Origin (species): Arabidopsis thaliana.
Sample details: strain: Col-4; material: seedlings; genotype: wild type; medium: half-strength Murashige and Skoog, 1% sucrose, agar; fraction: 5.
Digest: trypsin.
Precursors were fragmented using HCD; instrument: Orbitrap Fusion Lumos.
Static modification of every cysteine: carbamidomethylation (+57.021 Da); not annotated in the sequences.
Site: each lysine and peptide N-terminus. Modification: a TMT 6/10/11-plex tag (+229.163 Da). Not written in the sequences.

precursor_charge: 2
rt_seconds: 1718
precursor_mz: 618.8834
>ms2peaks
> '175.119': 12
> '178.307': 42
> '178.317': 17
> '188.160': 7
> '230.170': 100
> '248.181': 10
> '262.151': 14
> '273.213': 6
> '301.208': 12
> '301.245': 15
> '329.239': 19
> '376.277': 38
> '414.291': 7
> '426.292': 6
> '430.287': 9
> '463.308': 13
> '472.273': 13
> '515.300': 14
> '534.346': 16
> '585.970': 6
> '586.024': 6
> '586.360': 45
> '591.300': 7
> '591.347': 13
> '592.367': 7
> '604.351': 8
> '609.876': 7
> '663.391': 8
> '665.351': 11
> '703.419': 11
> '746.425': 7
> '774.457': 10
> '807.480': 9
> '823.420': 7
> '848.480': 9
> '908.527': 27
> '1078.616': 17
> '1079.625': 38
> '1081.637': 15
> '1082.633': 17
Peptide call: VTSSVASK (almost certain, 99%)
Theoretical neutral mass: 1235.7491 Da | Explained intensity: 43% | Backbone bonds with an ion: 6 of 7 | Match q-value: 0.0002 | Order not shown by the fragments: none
Peak labels:
- 230.170: cleaved tag
- 301.245: a(1)
- 329.239: b(1)
- 376.277: y(1)
- 430.287: b(2)
- 463.308: y(2)
- 534.346: y(3)
- 604.351: b(4)
- 609.876: parent-18^2+
- 703.419: b(5)
- 774.457: b(6)
- 807.480: y(6)
- 908.527: y(7)